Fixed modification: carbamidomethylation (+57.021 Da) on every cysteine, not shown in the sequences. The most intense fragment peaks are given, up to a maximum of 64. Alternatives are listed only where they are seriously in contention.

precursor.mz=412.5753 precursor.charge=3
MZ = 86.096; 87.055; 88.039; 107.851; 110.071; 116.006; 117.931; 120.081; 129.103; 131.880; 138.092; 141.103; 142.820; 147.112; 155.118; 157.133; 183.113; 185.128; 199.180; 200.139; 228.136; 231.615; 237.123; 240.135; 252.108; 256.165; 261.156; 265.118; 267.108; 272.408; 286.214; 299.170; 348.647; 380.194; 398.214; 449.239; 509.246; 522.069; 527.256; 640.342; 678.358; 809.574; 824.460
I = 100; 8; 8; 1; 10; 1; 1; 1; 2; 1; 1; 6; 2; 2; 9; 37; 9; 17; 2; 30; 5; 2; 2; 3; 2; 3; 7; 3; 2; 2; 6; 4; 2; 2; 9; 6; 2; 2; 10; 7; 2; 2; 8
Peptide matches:
#1 NLAIALIEHNK	99%
Monoisotopic mass: 1234.7034 Da
Precursor error: +0.6 ppm
Intensity explained: 78%
Backbone bonds with an ion: 8 of 10
Species: Helicobacter pylori
Measured neutral mass: 1234.704 Da
Order taken from the database: N1-L2, A5-L6
Fragment matches:
| m/z | ion |
|---|---|
| 86.096 | immonium L/I |
| 87.055 | a1 |
| 110.071 | immonium H |
| 129.103 | y1-H2O |
| 147.112 | y1 |
| 157.133 | int LA-CO |
| 185.128 | int LA |
| 200.139 | a2 |
| 228.136 | b2 |
| 252.108 | int HN |
| 256.165 | int AIA |
| 261.156 | y2 |
| 267.108 | int EH |
| 299.170 | b3 |
| 380.194 | int IEH |
| 398.214 | y3 |
| 509.246 | y4-H2O |
| 527.256 | y4 |
| 640.342 | y5 |
| 824.460 | y7 |

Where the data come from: Sample details: organism: Helicobacter pylori. Digested with trypsin.